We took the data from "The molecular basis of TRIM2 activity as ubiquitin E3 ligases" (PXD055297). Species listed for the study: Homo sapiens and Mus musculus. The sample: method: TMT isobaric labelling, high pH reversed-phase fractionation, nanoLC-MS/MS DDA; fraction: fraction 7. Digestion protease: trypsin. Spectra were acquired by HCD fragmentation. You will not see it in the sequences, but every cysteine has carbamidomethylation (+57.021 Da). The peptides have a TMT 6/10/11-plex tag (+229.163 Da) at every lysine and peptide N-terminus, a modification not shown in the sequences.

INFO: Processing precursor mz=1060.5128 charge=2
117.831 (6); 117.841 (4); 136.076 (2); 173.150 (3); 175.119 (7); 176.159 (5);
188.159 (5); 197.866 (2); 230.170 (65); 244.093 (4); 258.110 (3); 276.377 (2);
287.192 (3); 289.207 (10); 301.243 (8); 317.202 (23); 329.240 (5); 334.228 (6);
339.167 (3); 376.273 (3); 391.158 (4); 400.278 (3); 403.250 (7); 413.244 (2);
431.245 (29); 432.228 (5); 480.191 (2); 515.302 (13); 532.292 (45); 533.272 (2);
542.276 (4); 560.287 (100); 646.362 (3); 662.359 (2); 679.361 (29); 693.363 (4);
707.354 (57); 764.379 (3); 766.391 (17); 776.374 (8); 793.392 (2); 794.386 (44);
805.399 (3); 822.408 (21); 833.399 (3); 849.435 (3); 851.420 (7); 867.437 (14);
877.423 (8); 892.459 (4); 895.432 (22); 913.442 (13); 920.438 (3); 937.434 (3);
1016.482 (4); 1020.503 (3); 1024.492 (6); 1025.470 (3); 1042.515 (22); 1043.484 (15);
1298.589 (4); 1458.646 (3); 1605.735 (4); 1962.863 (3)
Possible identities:
1) VADFTEQYN(+0.98)EQYGAVR | 0.90
Error: +2.3 ppm
Share of listed intensity explained: 21%
Bond coverage: 10 of 15
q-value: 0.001
Observed mass: 2119.011 Da
Peak labels: 230.170 whole tag; 822.408 y7+; 515.302 b3+; 301.243 a1+; 175.119 y1+; 329.240 b1+; 693.363 y6+; 1605.735 y13+; 1298.589 b9+; 892.459 b6+; 400.278 b2+; 1020.503 b7+; 937.434 y8+; 805.399 y7-NH3+; 1458.646 y12+; 662.359 b4+; 136.076 Imm-Y